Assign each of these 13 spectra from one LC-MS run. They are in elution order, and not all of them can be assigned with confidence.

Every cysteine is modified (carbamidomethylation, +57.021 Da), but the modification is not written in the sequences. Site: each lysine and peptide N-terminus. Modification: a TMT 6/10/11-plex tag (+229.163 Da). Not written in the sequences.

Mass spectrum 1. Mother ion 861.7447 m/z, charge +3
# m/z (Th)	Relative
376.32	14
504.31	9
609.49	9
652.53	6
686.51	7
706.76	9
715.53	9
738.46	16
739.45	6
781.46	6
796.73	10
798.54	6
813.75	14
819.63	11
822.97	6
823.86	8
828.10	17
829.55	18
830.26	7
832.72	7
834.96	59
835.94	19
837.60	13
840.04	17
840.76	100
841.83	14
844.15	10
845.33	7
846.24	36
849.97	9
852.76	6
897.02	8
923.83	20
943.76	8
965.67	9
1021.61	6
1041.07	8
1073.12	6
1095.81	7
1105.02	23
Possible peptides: {"LEHQQVGCTM(+15.99)CQQSM(+15.99)QK": "strong"}
Backbone bonds with an ion: 6 of 16
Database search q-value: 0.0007
Stretches of unproven order: L1-H3, Q4-G7, C8-M10, C11-Q13, S14-M15
Peaks accounted for: y1+ = 376.32, y2+ = 504.31, y4+ = 738.46, b3+ = 609.49, b7+ = 1021.61, b10++ = 715.53, a5+ = 837.60, b13++ or y13++ = 923.83, y4+ M+1 = 739.45

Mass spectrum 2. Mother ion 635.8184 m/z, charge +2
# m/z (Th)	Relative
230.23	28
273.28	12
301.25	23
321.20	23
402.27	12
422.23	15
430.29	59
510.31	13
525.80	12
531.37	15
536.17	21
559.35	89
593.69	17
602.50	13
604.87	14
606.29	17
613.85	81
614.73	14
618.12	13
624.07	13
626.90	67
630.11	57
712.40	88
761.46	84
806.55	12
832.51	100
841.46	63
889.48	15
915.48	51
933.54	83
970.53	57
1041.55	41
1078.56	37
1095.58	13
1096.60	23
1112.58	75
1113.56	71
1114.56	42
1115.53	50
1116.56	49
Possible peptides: {"AEEAMATYR": "very strong"}
Backbone bonds with an ion: 7 of 8
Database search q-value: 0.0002
Stretches of unproven order: A4-M5
Peaks accounted for: y4+ = 510.31, y6+ = 712.40, y7+ = 841.46, y8+ = 970.53, b1+ = 301.25, b2+ = 430.29, b3+ = 559.35, b5+ = 761.46, b6+ = 832.51, b7+ = 933.54, b8+ = 1096.60, y3-NH3+ = 422.23, b7-H2O+ = 915.48, b8-H2O+ = 1078.56, a1+ = 273.28, a2+ = 402.27, a3+ = 531.37, y2-NH3+ or y5++ = 321.20, precursor-H2O++ = 626.90

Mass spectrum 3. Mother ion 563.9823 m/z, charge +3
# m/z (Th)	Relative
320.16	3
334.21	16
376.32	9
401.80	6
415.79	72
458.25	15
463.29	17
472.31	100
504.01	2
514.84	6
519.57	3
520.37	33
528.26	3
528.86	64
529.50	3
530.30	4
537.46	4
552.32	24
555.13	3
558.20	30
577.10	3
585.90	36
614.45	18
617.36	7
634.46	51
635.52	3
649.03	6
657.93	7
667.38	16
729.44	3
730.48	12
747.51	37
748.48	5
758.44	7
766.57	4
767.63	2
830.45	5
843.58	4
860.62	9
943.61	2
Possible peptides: {"QGDHYILNGSK": "very strong"}
Backbone bonds with an ion: 8 of 10
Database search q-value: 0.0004
Stretches of unproven order: Q1-D3
Peaks accounted for: y1+ = 376.32, y2+ = 463.29, y3+ = 520.37, y4+ = 634.46, y5+ = 747.51, y6+ = 860.62, b3+ = 530.30, b4+ = 667.38, b4++ = 334.21, b5+ = 830.45, b5++ = 415.79, b6+ = 943.61, b6++ = 472.31, b7++ = 528.86, b8++ = 585.90, b9++ = 614.45, y4-NH3+ = 617.36, y5-H2O+ = 729.44, y5-NH3+ = 730.48, y6-NH3+ = 843.58, precursor-H2O+++ = 558.20, y4+ M+1 = 635.52, y5+ M+1 = 748.48

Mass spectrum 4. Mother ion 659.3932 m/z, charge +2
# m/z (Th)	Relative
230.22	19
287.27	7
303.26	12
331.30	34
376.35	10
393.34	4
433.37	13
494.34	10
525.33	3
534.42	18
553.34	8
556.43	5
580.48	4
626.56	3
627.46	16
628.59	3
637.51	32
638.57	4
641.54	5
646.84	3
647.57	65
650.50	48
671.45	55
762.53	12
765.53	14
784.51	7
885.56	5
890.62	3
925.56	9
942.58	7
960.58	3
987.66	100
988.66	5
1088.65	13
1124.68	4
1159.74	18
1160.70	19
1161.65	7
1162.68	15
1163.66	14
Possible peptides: {"TPQDLTGK": "very strong"}
Backbone bonds with an ion: 7 of 7
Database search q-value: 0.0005
Stretches of unproven order: none
Peaks accounted for: y1+ = 376.35, y2+ = 433.37, y3+ = 534.42, y4+ = 647.57, y5+ = 762.53, y6+ = 890.62, y7+ = 987.66, y7++ = 494.34, b1+ = 331.30, b3+ = 556.43, b4+ = 671.45, b5+ = 784.51, b6+ = 885.56, b7+ = 942.58, b7-NH3+ = 925.56, a1+ = 303.26, precursor-H2O++ = 650.50, y7+ M+1 = 988.66

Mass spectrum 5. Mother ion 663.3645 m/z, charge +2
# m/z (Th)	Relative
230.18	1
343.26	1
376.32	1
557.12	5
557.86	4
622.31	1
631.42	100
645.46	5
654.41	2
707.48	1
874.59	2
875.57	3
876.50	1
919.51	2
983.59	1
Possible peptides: {"IM(+15.99)EAMEK": "moderate", "IMEAM(+15.99)EK": "very weak"}
Peaks accounted for (best match): y1+ = 376.32, b1+ = 343.26

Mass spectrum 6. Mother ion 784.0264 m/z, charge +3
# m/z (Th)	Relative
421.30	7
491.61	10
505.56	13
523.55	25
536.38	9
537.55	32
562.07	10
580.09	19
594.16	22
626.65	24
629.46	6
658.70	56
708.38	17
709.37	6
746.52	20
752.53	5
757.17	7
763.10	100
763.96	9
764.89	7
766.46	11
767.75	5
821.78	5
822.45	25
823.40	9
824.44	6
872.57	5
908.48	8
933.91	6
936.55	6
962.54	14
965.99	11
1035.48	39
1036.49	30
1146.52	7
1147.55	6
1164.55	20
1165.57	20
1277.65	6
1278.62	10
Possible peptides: {"AAASVM(+15.99)CHIEPDDGDDFVR": "very strong"}
Backbone bonds with an ion: 9 of 18
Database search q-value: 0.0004
Stretches of unproven order: A1-V5, M6-C7, P11-D12, G14-D15, F17-R19
Peaks accounted for: y3+ = 421.30, y4+ = 536.38, y6+ = 708.38, y7+ = 823.40, y9+ = 1035.48, y10+ = 1164.55, y11+ = 1277.65, b5+ = 629.46, b7+ = 936.55, b8++ = 537.55, b9++ = 594.16, b10++ = 658.70, b13++ = 821.78, y10-H2O+ = 1146.52, y6+ M+1 = 709.37, y7+ M+1 = 824.44, y9+ M+1 = 1036.49

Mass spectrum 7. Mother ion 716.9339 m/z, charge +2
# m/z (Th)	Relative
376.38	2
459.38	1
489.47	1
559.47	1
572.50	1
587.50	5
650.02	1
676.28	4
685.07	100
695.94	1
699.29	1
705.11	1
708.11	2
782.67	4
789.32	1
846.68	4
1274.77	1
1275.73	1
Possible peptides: {"TQQPLM(+15.99)LK": "strong"}
Backbone bonds with an ion: 4 of 7
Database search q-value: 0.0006
Stretches of unproven order: T1-Q2, P4-M6
Peaks accounted for: y1+ = 376.38, y2+ = 489.47, y5+ = 846.68, b2+ = 459.38, b3+ = 587.50, a3+ = 559.47, precursor-H2O++ = 708.11

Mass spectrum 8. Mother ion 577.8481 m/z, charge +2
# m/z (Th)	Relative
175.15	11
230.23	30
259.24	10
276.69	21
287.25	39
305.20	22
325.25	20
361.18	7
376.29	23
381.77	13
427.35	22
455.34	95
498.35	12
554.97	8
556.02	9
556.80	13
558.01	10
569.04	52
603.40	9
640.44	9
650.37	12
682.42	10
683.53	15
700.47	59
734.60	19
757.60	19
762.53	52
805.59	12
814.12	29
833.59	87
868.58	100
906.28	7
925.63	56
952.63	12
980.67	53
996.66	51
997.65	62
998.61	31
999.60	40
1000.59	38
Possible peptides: {"GPAPPLAFR": "very strong"}
Backbone bonds with an ion: 6 of 8
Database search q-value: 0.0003
Stretches of unproven order: P2-A3, P5-L6
Peaks accounted for: y1+ = 175.15, y5+ = 603.40, y6+ = 700.47, y8+ = 868.58, b1+ = 287.25, b3+ = 455.34, b6+ = 762.53, b7+ = 833.59, b8+ = 980.67, y2-NH3+ = 305.20, y3-NH3+ = 376.29, y6-H2O+ = 682.42, y6-NH3+ = 683.53, a1+ = 259.24, a3+ = 427.35, a7+ = 805.59, a8+ = 952.63, precursor-H2O++ = 569.04

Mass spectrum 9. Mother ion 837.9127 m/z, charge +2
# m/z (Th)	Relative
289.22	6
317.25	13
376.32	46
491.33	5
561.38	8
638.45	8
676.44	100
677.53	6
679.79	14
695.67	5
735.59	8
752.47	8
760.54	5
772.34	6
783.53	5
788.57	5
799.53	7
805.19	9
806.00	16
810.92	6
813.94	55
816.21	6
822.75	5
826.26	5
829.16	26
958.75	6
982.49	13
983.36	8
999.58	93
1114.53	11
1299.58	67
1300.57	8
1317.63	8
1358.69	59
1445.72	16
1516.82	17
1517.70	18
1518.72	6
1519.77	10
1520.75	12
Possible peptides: {"SPFDCSNFDK": "very strong"}
Backbone bonds with an ion: 7 of 9
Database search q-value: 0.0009
Stretches of unproven order: P2-F3, C5-S6
Peaks accounted for: y1+ = 376.32, y2+ = 491.33, y3+ = 638.45, y4+ = 752.47, y6+ = 999.58, y7+ = 1114.53, y9+ = 1358.69, y9++ = 679.79, b1+ = 317.25, b3+ = 561.38, b4+ = 676.44, b9+ = 1299.58, y6-NH3+ = 982.49, a1+ = 289.22, precursor-H2O++ = 829.16, b4+ M+1 = 677.53, y6-NH3+ M+1 = 983.36, b9+ M+1 = 1300.57

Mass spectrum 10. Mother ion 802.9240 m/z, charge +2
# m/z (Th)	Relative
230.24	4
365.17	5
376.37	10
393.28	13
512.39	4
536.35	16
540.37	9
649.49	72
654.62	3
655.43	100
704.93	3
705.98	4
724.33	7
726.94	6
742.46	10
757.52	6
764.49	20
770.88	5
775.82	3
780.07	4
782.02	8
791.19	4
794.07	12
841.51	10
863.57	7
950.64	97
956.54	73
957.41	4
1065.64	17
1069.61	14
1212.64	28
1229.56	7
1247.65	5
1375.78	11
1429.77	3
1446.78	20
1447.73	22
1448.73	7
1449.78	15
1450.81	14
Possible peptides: {"YFDSVDICK": "very strong"}
Backbone bonds with an ion: 8 of 8
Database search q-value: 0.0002
Stretches of unproven order: none
Peaks accounted for: y1+ = 376.37, y2+ = 536.35, y3+ = 649.49, y4+ = 764.49, y5+ = 863.57, y6+ = 950.64, y7+ = 1065.64, y8+ = 1212.64, b1+ = 393.28, b2+ = 540.37, b3+ = 655.43, b4+ = 742.46, b5+ = 841.51, b6+ = 956.54, b7+ = 1069.61, b8+ = 1229.56, b4-H2O+ = 724.33, a1+ = 365.17, a2+ = 512.39, precursor-H2O++ = 794.07, b6+ M+1 = 957.41

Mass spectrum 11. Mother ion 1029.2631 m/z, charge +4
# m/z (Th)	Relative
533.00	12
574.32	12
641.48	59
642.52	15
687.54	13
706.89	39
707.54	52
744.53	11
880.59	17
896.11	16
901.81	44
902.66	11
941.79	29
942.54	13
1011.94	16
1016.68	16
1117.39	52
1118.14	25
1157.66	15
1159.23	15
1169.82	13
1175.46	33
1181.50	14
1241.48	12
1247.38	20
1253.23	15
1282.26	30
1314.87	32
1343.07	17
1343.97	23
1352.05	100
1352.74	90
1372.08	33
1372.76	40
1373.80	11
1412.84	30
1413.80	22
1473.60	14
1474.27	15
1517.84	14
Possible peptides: {"LNLAPAATTSNEPSGNNPPTHLSLDPTNAENTASQSPR": "strong"}
Backbone bonds with an ion: 8 of 37
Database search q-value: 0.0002
Stretches of unproven order: L1-A4, P5-A7, T8-S10, N11-E12, P13-N17, P18-L24, P26-A33, S34-R38
Peaks accounted for: y5+ = 574.32, y13+ = 1372.76, y14++ = 744.53, y21++ = 1117.39, y26++ = 1352.05, y26+++ = 901.81, y28++ = 1473.60, b4+ = 641.48, b7+ = 880.59, b10+ = 1169.82, b12+ = 1412.84, b25++ = 1372.08, b12++ or y20-H2O+++ = 706.89, b21++ or y11-NH3+ = 1157.66, b4+ M+1 = 642.52, y13+ M+1 = 1373.80, b12+ M+1 = 1413.80

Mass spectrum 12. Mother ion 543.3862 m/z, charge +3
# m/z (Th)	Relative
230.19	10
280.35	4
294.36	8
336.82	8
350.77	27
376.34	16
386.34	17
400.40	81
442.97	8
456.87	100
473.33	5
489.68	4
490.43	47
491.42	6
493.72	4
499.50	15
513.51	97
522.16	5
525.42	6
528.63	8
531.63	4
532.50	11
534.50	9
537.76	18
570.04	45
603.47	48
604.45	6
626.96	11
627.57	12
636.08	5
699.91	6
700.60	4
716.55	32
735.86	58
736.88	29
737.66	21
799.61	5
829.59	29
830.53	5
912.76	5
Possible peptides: {"KLVLILNK": "very strong"}
Backbone bonds with an ion: 7 of 7
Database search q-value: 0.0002
Stretches of unproven order: none
Peaks accounted for: y1+ = 376.34, y2+ = 490.43, y3+ = 603.47, y4+ = 716.55, y5+ = 829.59, b1++ = 294.36, b2+ = 700.60, b2++ = 350.77, b3+ = 799.61, b3++ = 400.40, b4+ = 912.76, b4++ = 456.87, b5++ = 513.51, b6++ = 570.04, b7++ = 626.96, y2-NH3+ = 473.33, precursor-H2O+++ = 537.76, y2+ M+1 = 491.42, y3+ M+1 = 604.45, y5+ M+1 = 830.53

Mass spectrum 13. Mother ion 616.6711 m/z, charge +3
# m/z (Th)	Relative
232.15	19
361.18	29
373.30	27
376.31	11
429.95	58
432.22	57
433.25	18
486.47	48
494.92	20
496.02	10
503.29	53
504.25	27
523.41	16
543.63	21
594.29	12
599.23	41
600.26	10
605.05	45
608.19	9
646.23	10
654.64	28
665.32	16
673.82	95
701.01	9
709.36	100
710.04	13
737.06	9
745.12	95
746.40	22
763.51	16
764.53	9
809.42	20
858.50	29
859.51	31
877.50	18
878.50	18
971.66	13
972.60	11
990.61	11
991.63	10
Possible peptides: {"QCQVILNFLAAEGR": "very strong"}
Backbone bonds with an ion: 8 of 13
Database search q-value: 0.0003
Stretches of unproven order: Q1-Q3, V4-I5, F8-L9, G13-R14
Peaks accounted for: y2+ = 232.15, y3+ = 361.18, y4+ = 432.22, y5+ = 503.29, y7+ = 763.51, y8+ = 877.50, y9+ = 990.61, b3+ = 646.23, b5+ = 858.50, b5++ = 429.95, b6+ = 971.66, b6++ = 486.47, b9++ = 673.82, b10++ = 709.36, b12++ = 809.42, y13-H2O++ = 737.06, y7-H2O++ or b4++ = 373.30, y4+ M+1 = 433.25, y7+ M+1 = 764.53

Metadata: The sample comes from Homo sapiens. The sample: run type: fraction series; strain: Jurkat; material: cells; health: T-cell acute lymphoblastic leukemia cell line; time: 4 hours; tmt channels: vehicle (DMSO) x3, ALV1 1 µM, ALV2 1 µM; fraction: 22. Protease used: trypsin. Mass spectrometer Orbitrap Fusion Lumos, fragmentation CID. Fragment tolerance: 0.5 m/z.